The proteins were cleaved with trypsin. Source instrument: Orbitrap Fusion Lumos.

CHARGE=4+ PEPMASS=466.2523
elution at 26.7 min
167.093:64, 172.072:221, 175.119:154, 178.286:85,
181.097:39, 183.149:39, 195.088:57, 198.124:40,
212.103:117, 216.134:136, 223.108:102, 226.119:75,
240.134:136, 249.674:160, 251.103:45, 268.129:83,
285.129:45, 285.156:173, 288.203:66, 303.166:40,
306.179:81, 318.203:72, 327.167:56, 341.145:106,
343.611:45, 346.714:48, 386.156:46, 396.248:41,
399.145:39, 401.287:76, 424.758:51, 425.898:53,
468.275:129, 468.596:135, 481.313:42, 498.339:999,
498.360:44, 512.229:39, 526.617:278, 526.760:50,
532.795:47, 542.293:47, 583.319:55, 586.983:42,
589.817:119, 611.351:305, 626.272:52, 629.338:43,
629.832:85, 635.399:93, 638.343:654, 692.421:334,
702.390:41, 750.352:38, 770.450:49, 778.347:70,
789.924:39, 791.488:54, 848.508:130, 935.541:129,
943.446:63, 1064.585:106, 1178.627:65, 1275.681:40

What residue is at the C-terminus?
Residue: arginine (R).

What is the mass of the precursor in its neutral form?
Using (m/z − 1.00728) × 4, the mass is 1860.980 Da.

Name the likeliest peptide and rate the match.
NGLSSKPNESGVGHPILR (confident)

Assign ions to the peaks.
175.119 is y1+, 288.203 is y2+, 401.287 is y3+, 498.339 is y4+, 249.674 is y4++, 635.399 is y5+, 318.203 is y5++, 692.421 is y6+, 346.714 is y6++, 791.488 is y7+, 396.248 is y7++, 848.508 is y8+, 424.758 is y8++, 935.541 is y9+, 468.275 is y9++, 1064.585 is y10+, 532.795 is y10++, 1178.627 is y11+, 589.817 is y11++, 1275.681 is y12+, 638.343 is y12++, 425.898 is y12+++, 702.390 is y13++, 468.596 is y13+++, 526.617 is y15+++, 583.319 is y17+++, 172.072 is b2+, 285.156 is b3+, 481.313 is y4-NH3+, 629.338 is y12-H2O++, 629.832 is y12-NH3++, 268.129 is b3-NH3+, 167.093 is int. GH-CO, 195.088 is int. GH, 198.124 is int. SK-H2O, 212.103 is int. PN, 216.134 is int. SK, 303.166 is int. SSK, 341.145 is int. PNE